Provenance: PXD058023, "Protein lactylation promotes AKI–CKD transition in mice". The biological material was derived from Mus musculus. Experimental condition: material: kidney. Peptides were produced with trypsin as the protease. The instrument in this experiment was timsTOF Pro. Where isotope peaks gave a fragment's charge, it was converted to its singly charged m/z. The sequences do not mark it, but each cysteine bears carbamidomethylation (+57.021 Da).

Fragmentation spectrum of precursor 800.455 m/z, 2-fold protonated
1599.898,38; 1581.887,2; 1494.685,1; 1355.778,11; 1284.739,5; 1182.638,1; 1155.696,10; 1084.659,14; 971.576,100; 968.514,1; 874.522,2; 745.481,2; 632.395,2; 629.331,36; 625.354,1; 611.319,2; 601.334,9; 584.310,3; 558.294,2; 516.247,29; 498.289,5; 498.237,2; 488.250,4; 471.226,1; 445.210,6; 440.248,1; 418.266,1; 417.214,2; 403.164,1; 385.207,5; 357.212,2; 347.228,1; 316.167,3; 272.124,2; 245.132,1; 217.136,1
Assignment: MIAEAIPELK(hib)ASIK
Confidence: 90%
Lower-ranked matches: none close
Backbone bonds with an ion: 10 of 13
Organism: Mus musculus
Neutral mass: 1598.895 Da
Order not shown by the fragments: M1-I2, S12-K14
Peak annotations: y3 = 347.228, y4 = 418.266, y5 = 632.395, y6 = 745.481, y7 = 874.522, y8 = 971.576, y9 = 1084.659, y10 = 1155.696, y11 = 1284.739, y12 = 1355.778, b2 = 245.132, b3 = 316.167, b4 = 445.210, b5 = 516.247, b6 = 629.331, b9 = 968.514, b10 = 1182.638, b5-H2O = 498.237, b6-H2O = 611.319, a2 = 217.136, a4 = 417.214, a5 = 488.250, a6 = 601.334, precursor = 1599.898, int AEA = 272.124, int IAEA = 385.207, int PELK(hib)A = 625.354